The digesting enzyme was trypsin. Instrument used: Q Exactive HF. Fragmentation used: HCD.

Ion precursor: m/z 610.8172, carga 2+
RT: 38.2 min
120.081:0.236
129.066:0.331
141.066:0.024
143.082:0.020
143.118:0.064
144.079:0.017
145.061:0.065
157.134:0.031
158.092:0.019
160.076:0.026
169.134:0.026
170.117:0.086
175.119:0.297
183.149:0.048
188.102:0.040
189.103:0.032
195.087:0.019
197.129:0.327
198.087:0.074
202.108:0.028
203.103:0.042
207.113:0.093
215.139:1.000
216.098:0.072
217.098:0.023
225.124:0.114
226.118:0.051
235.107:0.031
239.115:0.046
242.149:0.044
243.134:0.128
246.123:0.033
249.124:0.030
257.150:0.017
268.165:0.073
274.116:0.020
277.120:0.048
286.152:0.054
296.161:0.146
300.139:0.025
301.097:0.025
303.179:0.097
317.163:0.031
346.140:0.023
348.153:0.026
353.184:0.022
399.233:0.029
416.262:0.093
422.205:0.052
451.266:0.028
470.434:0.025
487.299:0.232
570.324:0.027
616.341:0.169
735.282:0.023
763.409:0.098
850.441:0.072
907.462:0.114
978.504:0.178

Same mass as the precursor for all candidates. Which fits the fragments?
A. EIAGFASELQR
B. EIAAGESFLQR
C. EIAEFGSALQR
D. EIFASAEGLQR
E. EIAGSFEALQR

Answer: E

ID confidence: 99%
Annotated peaks: immonium F 120.081, int. AG 129.066, int. GS 145.061, y1-NH3 158.092, y1 175.119, int. AGS-H2O 198.087, int. SF-CO 207.113, a2 215.139, int. AGS 216.098, int. SF-H2O 217.098, b2-H2O 225.124, int. SF 235.107, int. LQ 242.149, b2 243.134, int. FE-CO 249.124, int. FE 277.120, y2-NH3 286.152, b3-H2O 296.161, y2 303.179, int. FEA 348.153, b4-H2O 353.184, y3-NH3 399.233, y3 416.262, y4 487.299, y5 616.341, y6 763.409, y7 850.441, y8 907.462, y9 978.504